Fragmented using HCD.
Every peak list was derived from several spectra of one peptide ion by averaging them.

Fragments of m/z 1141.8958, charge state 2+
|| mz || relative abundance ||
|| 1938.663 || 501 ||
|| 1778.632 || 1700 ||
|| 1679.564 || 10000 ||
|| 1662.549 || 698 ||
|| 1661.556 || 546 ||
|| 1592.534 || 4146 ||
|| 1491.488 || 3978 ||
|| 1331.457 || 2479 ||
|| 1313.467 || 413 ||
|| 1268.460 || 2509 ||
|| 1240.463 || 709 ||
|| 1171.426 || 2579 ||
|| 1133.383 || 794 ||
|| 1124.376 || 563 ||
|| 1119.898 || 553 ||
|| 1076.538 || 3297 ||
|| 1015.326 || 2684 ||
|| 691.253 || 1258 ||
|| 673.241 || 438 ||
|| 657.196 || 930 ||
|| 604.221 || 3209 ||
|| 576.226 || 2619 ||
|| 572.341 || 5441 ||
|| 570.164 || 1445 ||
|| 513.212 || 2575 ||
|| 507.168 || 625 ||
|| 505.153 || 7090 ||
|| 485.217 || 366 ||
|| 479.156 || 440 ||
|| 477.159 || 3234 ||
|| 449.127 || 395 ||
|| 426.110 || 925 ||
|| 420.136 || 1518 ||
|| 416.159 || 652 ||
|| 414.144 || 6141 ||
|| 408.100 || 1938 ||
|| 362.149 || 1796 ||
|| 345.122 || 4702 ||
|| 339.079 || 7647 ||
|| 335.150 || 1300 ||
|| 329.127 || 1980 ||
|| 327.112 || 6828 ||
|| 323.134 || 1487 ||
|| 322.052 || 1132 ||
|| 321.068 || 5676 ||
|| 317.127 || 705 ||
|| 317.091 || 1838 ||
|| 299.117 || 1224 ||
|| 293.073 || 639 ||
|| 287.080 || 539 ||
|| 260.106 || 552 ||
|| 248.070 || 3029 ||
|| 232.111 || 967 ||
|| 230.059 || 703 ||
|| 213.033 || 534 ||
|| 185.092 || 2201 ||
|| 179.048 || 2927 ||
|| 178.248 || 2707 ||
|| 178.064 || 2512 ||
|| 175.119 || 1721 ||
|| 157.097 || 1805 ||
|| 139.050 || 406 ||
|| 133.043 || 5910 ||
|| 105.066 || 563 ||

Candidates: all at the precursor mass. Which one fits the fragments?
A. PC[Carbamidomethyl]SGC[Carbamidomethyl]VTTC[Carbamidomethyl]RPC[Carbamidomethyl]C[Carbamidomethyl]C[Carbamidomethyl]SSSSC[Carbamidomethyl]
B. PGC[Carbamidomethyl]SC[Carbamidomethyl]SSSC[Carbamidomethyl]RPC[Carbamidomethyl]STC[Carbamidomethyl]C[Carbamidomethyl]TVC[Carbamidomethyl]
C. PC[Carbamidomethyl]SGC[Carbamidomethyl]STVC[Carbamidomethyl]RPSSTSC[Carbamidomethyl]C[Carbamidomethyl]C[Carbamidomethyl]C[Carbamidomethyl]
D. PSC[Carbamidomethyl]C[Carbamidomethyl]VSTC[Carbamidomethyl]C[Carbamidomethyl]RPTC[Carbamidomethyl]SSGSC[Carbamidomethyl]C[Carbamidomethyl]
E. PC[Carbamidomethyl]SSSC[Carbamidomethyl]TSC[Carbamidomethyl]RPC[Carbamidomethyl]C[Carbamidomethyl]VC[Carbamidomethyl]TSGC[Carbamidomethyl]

Option D.

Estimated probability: 99%
Annotation: 133.043 (immonium C(cam)), 157.097 (a2), 179.048 (y1), 185.092 (b2), 230.059 (SC[Carbamidomethyl]-H2O internal), 232.111 (C[Carbamidomethyl]V-CO internal), 248.070 (SC[Carbamidomethyl] internal), 260.106 (C[Carbamidomethyl]V internal), 317.127 (a3), 321.068 (y2-H2O), 327.112 (b3-H2O), 339.079 (y2), 345.122 (b3), 408.100 (y3-H2O), 420.136 (C[Carbamidomethyl]C[Carbamidomethyl]V internal), 426.110 (y3), 477.159 (a4), 505.153 (b4), 507.168 (SC[Carbamidomethyl]C[Carbamidomethyl]V internal), 570.164 (y5), 576.226 (a5), 604.221 (b5), 657.196 (y6), 673.241 (b6-H2O), 691.253 (b6), 1015.326 (y9), 1133.383 (parent-NH3 2+), 1171.426 (y10), 1240.463 (a10), 1268.460 (b10), 1331.457 (y11), 1491.488 (y12), 1592.534 (y13), 1661.556 (y14-H2O), 1662.549 (y14-NH3), 1679.564 (y14), 1778.632 (y15), 1938.663 (y16)